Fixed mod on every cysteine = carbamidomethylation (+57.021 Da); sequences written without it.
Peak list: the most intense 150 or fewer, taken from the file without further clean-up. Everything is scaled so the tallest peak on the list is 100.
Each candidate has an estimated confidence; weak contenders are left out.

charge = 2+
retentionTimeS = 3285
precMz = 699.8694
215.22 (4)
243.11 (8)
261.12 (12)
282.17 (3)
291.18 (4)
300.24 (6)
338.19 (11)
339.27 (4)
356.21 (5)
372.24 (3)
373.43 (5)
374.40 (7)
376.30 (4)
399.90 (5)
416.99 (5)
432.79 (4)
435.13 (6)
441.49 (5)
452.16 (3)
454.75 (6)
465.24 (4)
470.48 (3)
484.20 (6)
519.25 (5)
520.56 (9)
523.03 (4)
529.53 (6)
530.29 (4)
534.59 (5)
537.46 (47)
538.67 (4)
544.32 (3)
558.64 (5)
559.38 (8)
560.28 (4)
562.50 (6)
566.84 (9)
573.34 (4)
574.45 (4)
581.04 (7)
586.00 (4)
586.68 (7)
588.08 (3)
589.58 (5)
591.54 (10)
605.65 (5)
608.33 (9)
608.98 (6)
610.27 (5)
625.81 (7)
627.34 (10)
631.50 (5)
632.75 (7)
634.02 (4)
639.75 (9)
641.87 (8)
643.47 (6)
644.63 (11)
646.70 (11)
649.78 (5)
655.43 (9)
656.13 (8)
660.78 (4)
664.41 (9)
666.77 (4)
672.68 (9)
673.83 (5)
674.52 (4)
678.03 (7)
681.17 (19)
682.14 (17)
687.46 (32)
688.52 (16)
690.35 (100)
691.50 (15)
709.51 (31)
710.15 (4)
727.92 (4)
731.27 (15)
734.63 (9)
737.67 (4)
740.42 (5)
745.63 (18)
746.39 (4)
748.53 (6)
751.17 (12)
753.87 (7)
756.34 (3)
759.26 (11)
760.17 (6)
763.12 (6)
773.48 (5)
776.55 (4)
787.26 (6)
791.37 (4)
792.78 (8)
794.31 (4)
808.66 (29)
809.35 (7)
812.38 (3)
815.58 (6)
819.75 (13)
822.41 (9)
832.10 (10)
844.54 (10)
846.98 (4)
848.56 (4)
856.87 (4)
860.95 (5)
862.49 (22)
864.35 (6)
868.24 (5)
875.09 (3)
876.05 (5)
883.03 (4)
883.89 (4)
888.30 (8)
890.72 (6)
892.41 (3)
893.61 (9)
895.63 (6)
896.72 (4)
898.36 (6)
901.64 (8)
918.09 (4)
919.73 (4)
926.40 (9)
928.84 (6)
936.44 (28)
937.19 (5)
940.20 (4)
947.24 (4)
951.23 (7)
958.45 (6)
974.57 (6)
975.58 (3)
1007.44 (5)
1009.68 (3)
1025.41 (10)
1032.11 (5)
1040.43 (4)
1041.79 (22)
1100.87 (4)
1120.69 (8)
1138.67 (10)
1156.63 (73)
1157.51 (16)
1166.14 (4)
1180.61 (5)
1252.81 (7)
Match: IEGYQVTAYLNK
Posterior probability: 99%
Molecular formula: C64H99N15O20 | Theoretical neutral mass: 1397.7191 Da | Matched intensity: 36% | Cleavages seen: 10 of 11 | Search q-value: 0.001 | Neutral mass: 1397.724 Da | Order not fixed by the main ion series: I1-E2
Assigned peaks:
* 215.22 = a2
* 243.11 = b2
* 261.12 = y2
* 282.17 = b3-H2O
* 300.24 = b3
* 374.40 = y3
* 537.46 = y4
* 573.34 = b5-H2O
* 591.54 = b5
* 608.33 = y5
* 690.35 = b6
* 691.50 = b6 M+1
* 709.51 = y6
* 773.48 = b7-H2O
* 808.66 = y7
* 844.54 = b8-H2O
* 862.49 = b8
* 936.44 = y8
* 1025.41 = b9
* 1120.69 = b10-H2O
* 1138.67 = b10
* 1156.63 = y10
* 1157.51 = y10 M+1
* 1252.81 = b11

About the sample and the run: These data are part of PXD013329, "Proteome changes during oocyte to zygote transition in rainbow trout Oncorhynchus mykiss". Sample origin: Oncorhynchus mykiss. Sample details: material: egg; extract: 1% SDS lysate, in-gel trypsin digest. Peptides were generated by digestion with trypsin. Precursors were fragmented using CID; instrument: LTQ Orbitrap Elite. Expect fragment mass errors of up to 0.5 m/z.